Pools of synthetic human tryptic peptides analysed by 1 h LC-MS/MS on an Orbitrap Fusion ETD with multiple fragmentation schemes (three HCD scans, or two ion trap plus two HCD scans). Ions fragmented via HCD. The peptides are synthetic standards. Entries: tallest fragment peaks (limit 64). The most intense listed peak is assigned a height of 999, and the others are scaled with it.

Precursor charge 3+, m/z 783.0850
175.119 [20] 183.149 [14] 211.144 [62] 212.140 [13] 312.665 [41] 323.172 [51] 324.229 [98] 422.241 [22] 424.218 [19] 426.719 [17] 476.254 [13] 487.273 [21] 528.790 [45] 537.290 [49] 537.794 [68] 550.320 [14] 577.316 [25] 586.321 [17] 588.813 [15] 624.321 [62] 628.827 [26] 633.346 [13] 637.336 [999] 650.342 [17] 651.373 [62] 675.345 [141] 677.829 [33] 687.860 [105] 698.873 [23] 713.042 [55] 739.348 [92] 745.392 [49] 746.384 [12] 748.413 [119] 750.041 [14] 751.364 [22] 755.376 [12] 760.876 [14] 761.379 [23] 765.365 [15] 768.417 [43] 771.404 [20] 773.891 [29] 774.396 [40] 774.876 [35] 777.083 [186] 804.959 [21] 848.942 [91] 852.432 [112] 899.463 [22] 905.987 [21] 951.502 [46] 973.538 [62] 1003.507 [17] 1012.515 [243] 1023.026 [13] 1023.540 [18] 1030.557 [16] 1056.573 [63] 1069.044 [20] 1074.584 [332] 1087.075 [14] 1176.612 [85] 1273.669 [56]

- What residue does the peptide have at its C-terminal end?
  Arginine, symbol R.

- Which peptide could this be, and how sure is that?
  IPIPETPPQTPPQVLDSPHQR
Confidence in the match: 98%

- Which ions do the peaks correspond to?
  637.336 y11++
1074.584 b10
1012.515 y18++
777.083 prec-H2O+++
675.345 y18+++
852.432 y7
687.860 y12++
324.229 b3
739.348 y6
848.942 y15++
1176.612 y10
1056.573 b10-H2O
624.321 y5
651.373 b6
973.538 b9
211.144 b2
1273.669 y11
713.042 y19+++
323.172 internal PPQ
745.392 y20+++
537.290 y4
951.502 y8
312.665 y5++
628.827 y11-NH3++
422.241 internal PPQV
899.463 y16++
175.119 y1
424.218 internal TPPQ
426.719 y7++
1003.507 y18-H2O++
588.813 y10++
1087.075 b20++
183.149 a2
550.320 b5
476.254 y8++